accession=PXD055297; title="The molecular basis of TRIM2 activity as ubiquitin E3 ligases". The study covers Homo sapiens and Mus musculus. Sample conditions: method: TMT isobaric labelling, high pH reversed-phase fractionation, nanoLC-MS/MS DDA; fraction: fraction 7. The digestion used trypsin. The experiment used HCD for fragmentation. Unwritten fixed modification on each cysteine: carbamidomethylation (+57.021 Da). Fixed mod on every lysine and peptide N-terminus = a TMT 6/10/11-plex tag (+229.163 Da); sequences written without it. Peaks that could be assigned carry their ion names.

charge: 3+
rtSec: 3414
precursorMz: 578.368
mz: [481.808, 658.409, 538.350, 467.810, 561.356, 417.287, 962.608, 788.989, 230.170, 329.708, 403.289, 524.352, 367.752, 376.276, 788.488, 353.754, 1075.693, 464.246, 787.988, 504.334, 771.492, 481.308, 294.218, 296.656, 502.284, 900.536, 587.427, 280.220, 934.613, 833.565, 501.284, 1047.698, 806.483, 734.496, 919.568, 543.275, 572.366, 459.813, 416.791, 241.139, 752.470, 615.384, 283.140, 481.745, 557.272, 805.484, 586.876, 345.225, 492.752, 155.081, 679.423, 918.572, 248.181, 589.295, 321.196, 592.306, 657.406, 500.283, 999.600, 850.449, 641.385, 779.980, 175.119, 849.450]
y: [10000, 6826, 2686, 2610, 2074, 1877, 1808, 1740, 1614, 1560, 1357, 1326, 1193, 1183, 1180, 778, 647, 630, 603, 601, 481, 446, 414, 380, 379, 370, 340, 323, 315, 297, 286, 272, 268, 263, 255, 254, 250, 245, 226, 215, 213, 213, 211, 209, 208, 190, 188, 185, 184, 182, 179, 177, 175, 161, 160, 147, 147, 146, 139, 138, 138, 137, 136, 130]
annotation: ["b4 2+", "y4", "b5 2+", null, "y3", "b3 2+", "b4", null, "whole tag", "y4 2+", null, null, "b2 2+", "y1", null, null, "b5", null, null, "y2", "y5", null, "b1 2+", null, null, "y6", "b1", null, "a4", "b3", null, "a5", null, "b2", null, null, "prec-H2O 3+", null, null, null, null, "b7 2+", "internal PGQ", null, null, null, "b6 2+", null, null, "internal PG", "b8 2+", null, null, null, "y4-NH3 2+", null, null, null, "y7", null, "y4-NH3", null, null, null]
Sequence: KFVEIPGQK (0.99)
Mods: only the fixed ones
Formula: C73[13C]12H140N15[15N]3O19
Calculated monoisotopic mass: 1732.0856 Da
Explained intensity: 69%
Taxon: Mus musculus
Order not shown by the fragments: none